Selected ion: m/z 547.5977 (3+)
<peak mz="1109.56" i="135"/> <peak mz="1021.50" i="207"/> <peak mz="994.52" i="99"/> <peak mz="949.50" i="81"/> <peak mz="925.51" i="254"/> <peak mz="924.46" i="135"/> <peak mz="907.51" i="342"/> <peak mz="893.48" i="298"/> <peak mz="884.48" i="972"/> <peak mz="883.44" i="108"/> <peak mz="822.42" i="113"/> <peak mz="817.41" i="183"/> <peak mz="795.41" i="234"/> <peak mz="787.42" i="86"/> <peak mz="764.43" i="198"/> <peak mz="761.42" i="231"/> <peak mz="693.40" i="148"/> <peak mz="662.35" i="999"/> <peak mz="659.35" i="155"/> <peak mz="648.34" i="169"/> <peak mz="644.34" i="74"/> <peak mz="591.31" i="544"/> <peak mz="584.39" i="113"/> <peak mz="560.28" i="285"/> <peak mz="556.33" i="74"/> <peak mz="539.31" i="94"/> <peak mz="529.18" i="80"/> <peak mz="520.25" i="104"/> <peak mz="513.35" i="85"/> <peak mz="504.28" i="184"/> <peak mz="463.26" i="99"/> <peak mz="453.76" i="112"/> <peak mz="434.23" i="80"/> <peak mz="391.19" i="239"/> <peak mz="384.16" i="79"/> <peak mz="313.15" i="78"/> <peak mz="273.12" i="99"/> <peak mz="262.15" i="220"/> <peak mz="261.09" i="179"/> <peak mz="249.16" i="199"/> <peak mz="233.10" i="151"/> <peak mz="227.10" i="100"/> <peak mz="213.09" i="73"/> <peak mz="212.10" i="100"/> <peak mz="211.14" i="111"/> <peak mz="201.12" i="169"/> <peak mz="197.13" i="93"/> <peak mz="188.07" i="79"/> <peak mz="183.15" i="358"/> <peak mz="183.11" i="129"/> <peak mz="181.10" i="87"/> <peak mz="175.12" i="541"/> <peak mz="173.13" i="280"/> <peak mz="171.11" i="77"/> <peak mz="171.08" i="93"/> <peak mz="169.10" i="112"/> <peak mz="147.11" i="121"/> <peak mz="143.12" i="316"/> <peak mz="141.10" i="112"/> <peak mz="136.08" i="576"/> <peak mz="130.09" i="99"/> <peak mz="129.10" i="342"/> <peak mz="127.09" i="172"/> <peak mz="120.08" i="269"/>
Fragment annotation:
175.12 → y1
262.15 → y2
391.19 → y3
504.28 → y4
591.31 → y5
662.35 → y6
761.42 → y7
949.50 → y9
261.09 → b2
644.34 → y6-18
233.10 → a2
Top candidate: METTQTSTVASIESR - 0.99
Calculated monoisotopic mass: 1639.7723 Da; Mass error: -0.6 ppm; Explained intensity: 27%; Residues whose order the peaks leave open: M1-E2, T3-T6, S7-T8

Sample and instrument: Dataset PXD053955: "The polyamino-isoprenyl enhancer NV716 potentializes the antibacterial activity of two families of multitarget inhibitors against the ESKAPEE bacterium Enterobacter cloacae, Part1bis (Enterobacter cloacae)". Sampled organism(s): Enterobacter cloacae. Enzyme: trypsin. The instrument was Q Exactive Plus. Fragments with a clear isotope pattern were recalculated as singly charged ions.